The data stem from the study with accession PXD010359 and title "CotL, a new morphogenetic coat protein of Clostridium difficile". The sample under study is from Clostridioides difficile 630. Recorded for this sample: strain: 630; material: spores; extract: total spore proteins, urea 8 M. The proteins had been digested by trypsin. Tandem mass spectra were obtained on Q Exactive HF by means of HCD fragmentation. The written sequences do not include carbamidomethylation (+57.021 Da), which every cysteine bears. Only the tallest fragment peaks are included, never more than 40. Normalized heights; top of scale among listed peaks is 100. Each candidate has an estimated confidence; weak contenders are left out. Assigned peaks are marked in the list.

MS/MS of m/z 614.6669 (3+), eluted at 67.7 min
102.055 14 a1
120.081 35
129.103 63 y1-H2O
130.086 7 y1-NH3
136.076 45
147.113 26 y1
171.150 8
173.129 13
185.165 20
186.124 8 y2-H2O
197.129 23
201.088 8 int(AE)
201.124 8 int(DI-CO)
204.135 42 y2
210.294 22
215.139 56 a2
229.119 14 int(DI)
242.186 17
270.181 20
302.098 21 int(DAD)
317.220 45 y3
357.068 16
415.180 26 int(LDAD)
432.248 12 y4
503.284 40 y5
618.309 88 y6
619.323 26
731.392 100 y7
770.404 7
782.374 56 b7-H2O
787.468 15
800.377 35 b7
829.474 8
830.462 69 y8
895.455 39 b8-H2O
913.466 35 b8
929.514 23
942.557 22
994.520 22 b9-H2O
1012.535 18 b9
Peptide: ELAENKDIVVLDADLGK (almost certain)
Mods: none | Formula: C80H136N20O29 | Error: +0.4 ppm | Bond coverage: 10 of 16 | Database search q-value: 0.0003 | Taxon: Clostridioides difficile | Stretches of unproven order: E1-D7